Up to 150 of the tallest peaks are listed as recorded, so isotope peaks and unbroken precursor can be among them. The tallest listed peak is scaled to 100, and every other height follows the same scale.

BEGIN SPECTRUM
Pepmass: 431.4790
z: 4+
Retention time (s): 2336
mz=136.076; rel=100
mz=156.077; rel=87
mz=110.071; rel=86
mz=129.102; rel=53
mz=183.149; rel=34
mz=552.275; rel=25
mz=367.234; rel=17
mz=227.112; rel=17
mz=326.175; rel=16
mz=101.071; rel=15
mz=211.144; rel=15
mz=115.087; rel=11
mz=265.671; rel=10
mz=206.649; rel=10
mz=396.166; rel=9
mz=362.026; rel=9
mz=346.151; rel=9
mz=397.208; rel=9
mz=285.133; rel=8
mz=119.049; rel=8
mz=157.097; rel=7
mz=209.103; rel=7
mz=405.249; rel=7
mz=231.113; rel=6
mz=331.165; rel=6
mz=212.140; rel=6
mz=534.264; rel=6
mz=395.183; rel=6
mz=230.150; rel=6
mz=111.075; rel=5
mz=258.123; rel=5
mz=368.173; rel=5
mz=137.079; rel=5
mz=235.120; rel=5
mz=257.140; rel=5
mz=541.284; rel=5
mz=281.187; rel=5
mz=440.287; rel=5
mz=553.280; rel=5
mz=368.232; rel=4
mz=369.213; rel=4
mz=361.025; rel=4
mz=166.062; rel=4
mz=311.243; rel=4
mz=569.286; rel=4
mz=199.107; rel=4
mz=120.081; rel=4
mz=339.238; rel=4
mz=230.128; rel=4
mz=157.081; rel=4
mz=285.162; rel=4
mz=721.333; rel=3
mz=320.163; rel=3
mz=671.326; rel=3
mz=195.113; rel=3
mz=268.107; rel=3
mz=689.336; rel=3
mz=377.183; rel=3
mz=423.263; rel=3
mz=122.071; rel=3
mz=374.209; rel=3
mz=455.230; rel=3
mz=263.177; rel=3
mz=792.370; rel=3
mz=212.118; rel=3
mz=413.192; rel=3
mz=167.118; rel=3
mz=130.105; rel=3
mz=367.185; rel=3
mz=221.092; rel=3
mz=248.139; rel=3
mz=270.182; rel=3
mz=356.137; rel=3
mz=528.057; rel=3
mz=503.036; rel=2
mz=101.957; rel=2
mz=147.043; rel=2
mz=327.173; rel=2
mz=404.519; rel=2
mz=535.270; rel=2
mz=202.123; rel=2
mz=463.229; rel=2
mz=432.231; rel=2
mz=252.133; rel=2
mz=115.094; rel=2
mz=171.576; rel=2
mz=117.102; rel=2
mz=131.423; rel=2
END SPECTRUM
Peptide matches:
1. TKPIYGVQFHPEVAH [99%]
Molecular formula: C81H119N21O21
Error: -1.2 ppm
Intensity explained: 70%
Bond coverage: 8 of 14
Source protein: GMP synthase [glutamine-hydrolyzing] subunit A (guaAA, Q58970)
Residues: 154-168
Species: Methanocaldococcus jannaschii
Measured neutral mass: 1721.887 Da
Specificity: one end was not made by the enzyme
Order not fixed by the main ion series: P3-I4, Y5-F9, E12-V13
What each peak is:
156.077	y1
227.112	y2
455.230	y4
552.275	y5
689.336	y6
541.284	y14+++
230.150	b2
440.287	b4
209.103	y2-H2O
534.264	y5-H2O
671.326	y6-H2O
212.140	b2-H2O
423.263	b4-NH3
129.102	internal GV-CO
157.097	internal GV
183.149	internal PI-CO
211.144	internal PI
221.092	internal YG
235.120	internal HP
257.140	internal FH-CO
285.133	internal FH
320.163	internal YGV
339.238	internal KPI
374.209	internal PIY
397.208	internal PEVA
413.192	internal QFH
463.229	internal HPEV
101.071	Imm-Q
110.071	Imm-H
120.081	Imm-F
136.076	Imm-Y
111.075	Imm-H isotope
130.105	internal GV-CO isotope
137.079	Imm-Y isotope
157.081	y1 isotope
535.270	y5-H2O isotope
553.280	y5 isotope

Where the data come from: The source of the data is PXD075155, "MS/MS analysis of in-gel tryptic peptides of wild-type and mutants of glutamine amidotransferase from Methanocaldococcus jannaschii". The sample was prepared from Methanocaldococcus jannaschii. Purified protein run on 12% SDS-PAGE, band cut out, reduced with DTT, in-gel trypsin digestion, C18 desalting; nanoLC (PepMap C18, 25 cm) Q Exactive HF, positive mode, data-dependent top-15 HCD MS/MS. Sample details: material: purified recombinant glutamine amidotransferase, in-gel tryptic peptides; genotype: D110N substitution. The digesting enzyme was trypsin. The instrument used was Q Exactive HF.